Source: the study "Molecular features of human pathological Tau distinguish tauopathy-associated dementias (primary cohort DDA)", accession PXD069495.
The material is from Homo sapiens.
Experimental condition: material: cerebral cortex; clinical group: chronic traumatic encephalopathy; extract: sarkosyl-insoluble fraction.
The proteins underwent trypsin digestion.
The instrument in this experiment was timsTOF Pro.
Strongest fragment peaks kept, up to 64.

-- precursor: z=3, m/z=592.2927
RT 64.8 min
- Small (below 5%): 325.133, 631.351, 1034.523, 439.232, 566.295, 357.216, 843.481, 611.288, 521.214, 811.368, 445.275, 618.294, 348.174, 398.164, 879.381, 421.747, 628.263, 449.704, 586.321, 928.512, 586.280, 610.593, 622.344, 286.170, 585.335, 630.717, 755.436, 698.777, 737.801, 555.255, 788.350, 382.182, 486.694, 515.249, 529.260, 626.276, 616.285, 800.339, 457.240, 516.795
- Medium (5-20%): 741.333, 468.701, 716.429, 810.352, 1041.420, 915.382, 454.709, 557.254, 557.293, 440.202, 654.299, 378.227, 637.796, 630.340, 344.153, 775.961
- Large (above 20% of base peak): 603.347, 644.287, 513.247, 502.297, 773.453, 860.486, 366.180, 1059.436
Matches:
#1 DIHFMPC(pam)SGLTGANLK | 65%
#2 DIHFMPC(pam)SGLTGANIK | 30%
These differ only by I and L, which have the same mass.
Observed mass: 1773.856 Da
Annotation for the first candidate:
344.153 int TGAN
357.216 y3-NH3
366.180 b3
378.227 y8-H2O²⁺
421.747 y9-H2O²⁺
445.275 y4
502.297 y5
513.247 b4
521.214 b9-H2O²⁺
529.260 int IHFM
557.293 y11-H2O²⁺
566.295 y11²⁺
585.335 y6-H2O
586.280 precursor-H2O³⁺
586.321 y6-NH3
603.347 y6
626.276 b5-H2O
644.287 b5
716.429 y7
741.333 b6
755.436 y8-H2O
773.453 y8
860.486 y9
915.382 b7
1034.523 y10
1041.420 b9-H2O
1059.436 b9